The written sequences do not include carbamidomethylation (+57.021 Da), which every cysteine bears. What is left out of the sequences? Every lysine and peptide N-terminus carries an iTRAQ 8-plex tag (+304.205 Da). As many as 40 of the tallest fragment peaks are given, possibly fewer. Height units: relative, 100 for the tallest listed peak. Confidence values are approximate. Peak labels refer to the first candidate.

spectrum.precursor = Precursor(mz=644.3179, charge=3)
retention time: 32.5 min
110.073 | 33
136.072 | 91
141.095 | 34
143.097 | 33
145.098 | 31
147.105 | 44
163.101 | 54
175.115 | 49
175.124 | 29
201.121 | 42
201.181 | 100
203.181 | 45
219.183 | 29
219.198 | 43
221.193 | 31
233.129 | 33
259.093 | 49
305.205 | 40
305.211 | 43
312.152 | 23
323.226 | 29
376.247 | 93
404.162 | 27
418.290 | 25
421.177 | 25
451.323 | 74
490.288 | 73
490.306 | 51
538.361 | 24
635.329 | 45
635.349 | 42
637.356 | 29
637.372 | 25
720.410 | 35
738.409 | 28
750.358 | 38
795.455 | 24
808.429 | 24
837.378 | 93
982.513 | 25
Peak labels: y7+ = 837.378, b1+ = 376.247, b2+ = 490.288, y5+ = 635.329, intact tag = 305.211, y6+ = 750.358, b4-H2O+ = 720.410, b3+ = 637.356, b4+ = 738.409, y3-NH3+ = 404.162
Ranked matches: {"ANFTGADLSDTLMDR": "very high"}
Modifications: only the fixed ones | Molecular formula: C74[13C]7H131N22[15N]O29S | Monoisotopic mass: 1929.9409 Da | Error: -4.7 ppm | Matched intensity: 30% | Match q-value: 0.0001 | Protein: Thylakoid lumenal protein (Ahy_A05g025837, A0A444Z8Z4) | Residues: 141-155 | Taxon: Arachis hypogaea | Neutral mass: 1929.932 Da

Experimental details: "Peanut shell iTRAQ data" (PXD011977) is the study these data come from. The specimen is from Arachis hypogaea. Experimental condition: run type: fraction series; material: shell; extract: high-pH reversed-phase peptide fraction; itraq channels: mixed treatment conditions. Peptides were produced with trypsin as the protease. Source instrument: TripleTOF 5600.